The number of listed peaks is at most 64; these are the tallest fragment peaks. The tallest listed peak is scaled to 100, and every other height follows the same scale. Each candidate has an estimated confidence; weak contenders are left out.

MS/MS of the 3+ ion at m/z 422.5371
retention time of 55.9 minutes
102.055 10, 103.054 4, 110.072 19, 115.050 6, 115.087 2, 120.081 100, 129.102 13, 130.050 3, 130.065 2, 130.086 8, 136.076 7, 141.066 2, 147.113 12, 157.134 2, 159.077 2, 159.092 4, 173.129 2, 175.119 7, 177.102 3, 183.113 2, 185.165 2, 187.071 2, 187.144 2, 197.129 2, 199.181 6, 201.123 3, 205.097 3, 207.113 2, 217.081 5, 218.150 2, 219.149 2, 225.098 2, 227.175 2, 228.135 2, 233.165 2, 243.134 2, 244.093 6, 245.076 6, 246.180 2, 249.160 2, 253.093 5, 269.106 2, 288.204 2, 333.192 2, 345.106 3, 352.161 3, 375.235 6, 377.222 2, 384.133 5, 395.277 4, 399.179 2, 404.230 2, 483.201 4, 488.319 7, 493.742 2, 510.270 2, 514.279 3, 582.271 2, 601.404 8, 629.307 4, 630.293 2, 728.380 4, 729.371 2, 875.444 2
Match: FGGEFVDHMVK (confidence 99%)
Modified residues: none; From protein: Nuclear cap-binding protein subunit 1 (Cbp80, Q7K4N3); Position in protein: 103-113; Taxon: Drosophila melanogaster; Neutral mass: 1264.589 Da; Residues whose order the peaks leave open: F1-G2, G3-E4
Peak assignments: 102.055 -> E immonium, 110.072 -> H immonium, 115.050 -> int GG, 120.081 -> F immonium, 129.102 -> y1-H2O, 130.086 -> y1-NH3, 147.113 -> y1, 159.077 -> int GE-CO, 177.102 -> a2, 187.071 -> int GE, 205.097 -> b2, 225.098 -> int DH-CO, 244.093 -> int GGE, 246.180 -> y2, 253.093 -> int DH, 269.106 -> int HM, 352.161 -> int VDH, 377.222 -> y3, 384.133 -> int DHM, 483.201 -> int VDHM, 493.742 -> y8-H2O²⁺, 514.279 -> y4, 629.307 -> y5, 728.380 -> y6, 875.444 -> y7

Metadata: Species of origin: Drosophila melanogaster. For digestion, trypsin was used. The peptide ions were fragmented by HCD; the mass spectrometer was Q Exactive.